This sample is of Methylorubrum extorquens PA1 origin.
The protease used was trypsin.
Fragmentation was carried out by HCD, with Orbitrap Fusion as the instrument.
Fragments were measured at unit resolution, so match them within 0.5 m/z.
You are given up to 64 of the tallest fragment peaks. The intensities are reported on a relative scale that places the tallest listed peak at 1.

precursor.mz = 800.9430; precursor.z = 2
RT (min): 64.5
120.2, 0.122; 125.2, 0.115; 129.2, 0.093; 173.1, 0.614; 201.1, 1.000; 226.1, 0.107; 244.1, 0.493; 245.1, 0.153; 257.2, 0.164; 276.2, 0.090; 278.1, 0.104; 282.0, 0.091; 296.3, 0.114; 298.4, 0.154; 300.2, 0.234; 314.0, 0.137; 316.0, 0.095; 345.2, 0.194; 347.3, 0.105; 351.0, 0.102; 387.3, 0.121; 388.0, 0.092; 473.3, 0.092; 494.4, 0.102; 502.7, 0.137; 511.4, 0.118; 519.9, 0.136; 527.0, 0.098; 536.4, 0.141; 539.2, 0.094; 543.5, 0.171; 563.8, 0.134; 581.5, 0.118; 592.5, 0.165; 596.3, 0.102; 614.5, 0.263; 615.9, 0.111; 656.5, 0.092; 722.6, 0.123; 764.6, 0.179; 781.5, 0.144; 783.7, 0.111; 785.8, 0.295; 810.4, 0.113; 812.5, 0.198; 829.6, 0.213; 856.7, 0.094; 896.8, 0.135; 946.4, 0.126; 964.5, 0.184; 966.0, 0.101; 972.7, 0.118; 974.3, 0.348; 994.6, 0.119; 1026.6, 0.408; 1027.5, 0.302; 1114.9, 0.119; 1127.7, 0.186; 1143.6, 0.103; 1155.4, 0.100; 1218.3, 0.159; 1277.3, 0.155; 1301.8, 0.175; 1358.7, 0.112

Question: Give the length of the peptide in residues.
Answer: It has 16 residues.

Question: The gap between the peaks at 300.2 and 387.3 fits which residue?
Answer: The separation is 87.1, consistent with serine (S) at residue mass 87.0.

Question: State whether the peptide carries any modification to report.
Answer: No reportable modification.

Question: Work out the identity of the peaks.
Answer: 244.1: y2+ +PK, 543.5: y5+ +AEV, 656.5: y6+ +L, 1026.6: y10+, 1127.7: y11+ +T, 1301.8: y13+ +SS, 201.1: b2+ +TV, 300.2: b3+ +V, 387.3: b4+ +S, 129.2: y1-H2O+, 226.1: y2-H2O+, 614.5: b7-H2O+, 173.1: a2+, 1027.5: y10+ M+1

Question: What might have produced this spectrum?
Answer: TVVSSTGALELAEVPK, high

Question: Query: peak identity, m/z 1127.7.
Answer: Peak at m/z 1127.7, assigned y11+: the last 11 residues (TGALELAEVPK), charge 1+.